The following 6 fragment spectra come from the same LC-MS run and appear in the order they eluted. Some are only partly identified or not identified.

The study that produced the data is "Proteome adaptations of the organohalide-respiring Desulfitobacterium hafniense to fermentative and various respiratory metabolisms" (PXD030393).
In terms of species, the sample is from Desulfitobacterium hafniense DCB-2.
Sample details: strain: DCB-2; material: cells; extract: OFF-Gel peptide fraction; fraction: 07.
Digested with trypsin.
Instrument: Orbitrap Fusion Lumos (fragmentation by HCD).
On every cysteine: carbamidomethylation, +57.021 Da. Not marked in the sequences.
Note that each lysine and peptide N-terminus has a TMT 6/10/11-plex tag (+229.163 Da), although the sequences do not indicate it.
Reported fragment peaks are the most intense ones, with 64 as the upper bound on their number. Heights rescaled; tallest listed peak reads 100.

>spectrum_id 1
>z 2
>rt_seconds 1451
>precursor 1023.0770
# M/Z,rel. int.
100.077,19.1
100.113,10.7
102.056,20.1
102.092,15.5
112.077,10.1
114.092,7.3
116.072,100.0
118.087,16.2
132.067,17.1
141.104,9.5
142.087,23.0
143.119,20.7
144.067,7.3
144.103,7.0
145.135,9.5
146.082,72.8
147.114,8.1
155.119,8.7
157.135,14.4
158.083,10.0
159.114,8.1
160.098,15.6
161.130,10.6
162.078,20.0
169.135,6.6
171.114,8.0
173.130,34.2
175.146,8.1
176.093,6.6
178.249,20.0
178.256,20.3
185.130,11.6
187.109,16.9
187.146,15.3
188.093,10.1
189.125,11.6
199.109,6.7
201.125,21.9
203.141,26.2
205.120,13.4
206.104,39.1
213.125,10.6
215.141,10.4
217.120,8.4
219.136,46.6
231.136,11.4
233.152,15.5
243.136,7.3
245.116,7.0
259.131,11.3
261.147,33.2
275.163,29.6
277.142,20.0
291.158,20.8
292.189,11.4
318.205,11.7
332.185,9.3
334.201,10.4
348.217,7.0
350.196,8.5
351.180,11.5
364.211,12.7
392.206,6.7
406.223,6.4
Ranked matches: no peptide assigned
Measured neutral mass: 2044.139 Da

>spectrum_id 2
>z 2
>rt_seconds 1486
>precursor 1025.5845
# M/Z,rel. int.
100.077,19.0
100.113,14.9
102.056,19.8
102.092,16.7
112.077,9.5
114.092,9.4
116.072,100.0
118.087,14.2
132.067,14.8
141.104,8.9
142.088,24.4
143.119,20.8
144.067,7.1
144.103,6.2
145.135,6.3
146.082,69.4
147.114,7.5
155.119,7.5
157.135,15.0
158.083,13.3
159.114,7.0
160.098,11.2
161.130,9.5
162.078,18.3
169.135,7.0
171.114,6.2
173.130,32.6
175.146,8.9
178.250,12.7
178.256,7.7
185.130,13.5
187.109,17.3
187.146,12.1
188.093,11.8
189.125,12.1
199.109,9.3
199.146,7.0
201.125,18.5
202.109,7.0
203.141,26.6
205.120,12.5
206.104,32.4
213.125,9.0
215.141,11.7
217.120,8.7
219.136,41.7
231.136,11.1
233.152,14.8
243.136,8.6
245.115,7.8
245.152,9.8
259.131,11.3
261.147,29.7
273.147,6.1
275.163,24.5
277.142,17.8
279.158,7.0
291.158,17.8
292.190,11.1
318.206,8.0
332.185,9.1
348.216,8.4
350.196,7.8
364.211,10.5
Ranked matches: no peptide assigned
Measured neutral mass: 2049.154 Da

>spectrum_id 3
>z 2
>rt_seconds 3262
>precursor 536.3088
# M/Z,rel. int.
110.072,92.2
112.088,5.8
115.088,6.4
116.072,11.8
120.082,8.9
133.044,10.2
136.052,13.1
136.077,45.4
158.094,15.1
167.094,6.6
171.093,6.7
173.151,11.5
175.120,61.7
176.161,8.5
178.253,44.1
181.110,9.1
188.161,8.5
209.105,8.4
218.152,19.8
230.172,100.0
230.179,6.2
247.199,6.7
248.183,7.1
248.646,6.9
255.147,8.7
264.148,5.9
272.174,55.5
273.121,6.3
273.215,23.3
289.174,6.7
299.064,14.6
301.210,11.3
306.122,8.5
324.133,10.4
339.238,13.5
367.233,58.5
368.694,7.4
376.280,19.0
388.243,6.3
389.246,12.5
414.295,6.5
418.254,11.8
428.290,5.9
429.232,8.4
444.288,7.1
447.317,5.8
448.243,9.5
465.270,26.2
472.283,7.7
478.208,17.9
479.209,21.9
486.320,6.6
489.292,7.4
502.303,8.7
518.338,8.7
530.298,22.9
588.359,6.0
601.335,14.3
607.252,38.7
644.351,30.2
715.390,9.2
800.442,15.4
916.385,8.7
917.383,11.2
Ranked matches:
- AISSPDPR	fair
Measured neutral mass: 1070.603 Da
Fragment annotation: [(112.088, "imm R-NH3"), (158.094, "y1-NH3"), (175.120, "y1"), (230.172, "whole tag"), (255.147, "y2-NH3"), (272.174, "y2"), (273.215, "a1"), (301.210, "b1"), (414.295, "b2"), (588.359, "b4"), (800.442, "b6")]

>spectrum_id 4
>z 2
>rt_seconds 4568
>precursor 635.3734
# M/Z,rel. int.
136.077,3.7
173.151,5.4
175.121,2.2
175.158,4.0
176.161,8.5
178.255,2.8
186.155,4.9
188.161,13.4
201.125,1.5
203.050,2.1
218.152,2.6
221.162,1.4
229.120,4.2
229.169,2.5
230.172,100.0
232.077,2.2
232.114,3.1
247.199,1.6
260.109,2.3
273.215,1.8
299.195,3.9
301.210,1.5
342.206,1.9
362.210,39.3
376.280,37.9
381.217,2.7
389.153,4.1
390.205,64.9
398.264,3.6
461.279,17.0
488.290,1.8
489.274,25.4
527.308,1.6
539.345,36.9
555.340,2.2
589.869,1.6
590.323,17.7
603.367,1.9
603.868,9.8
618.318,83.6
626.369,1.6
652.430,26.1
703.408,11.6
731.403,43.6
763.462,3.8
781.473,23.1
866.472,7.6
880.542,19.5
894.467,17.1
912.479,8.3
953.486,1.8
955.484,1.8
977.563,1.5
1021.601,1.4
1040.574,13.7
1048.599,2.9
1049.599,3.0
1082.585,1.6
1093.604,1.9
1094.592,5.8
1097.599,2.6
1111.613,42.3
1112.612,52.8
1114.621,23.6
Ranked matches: no confident match
Measured neutral mass: 1268.732 Da

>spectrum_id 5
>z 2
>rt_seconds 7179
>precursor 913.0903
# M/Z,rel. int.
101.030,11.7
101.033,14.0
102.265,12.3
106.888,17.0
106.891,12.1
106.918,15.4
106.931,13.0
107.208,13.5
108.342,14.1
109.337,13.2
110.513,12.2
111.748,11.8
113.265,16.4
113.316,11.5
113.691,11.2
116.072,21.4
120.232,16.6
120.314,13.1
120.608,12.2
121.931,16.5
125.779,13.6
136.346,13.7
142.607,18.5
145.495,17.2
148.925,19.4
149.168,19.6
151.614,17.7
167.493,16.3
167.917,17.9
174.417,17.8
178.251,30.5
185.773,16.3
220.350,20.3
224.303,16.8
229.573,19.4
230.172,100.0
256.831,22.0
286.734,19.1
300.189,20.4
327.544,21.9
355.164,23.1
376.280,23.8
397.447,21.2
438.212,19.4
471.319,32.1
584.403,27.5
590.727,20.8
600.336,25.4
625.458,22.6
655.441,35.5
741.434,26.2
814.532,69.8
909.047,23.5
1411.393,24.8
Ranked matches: no reliable match
Measured neutral mass: 1824.166 Da

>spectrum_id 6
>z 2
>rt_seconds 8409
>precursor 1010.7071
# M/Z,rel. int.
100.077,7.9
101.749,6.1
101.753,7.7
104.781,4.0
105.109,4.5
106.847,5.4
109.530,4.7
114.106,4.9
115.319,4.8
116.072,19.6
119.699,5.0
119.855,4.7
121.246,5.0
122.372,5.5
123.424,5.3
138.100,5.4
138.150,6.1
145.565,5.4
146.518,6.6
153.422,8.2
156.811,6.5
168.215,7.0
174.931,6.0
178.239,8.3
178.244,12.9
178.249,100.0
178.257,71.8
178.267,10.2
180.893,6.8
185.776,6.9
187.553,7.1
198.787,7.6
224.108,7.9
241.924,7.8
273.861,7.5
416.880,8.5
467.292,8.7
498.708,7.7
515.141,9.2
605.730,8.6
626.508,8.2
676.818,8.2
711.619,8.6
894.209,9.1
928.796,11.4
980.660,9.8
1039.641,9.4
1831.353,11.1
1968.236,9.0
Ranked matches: unassigned
Measured neutral mass: 2019.400 Da